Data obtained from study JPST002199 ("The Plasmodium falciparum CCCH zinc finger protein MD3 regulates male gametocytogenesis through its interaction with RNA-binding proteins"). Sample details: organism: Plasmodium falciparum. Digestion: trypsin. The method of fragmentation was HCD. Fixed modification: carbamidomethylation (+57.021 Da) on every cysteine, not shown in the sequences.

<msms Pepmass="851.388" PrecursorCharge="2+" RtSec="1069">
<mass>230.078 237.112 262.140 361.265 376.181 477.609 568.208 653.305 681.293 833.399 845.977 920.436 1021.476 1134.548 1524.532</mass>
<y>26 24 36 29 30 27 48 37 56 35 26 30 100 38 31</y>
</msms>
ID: NDNSHITSTLNENDK
Assignment confidence: 99%
Other contenders: none
PTMs: none; Elemental formula: C67H108N22O30; Matched intensity: 70%; Bond coverage: 7 of 14; Precursor neutral mass: 1700.761 Da; Order not fixed by the main ion series: N1-D2, N3-H5, T9-E12, D14-K15
Annotated peaks:
262.140,y2
376.181,y3
833.399,y7
920.436,y8
1021.476,y9
1134.548,y10
230.078,b2
568.208,b5
681.293,b6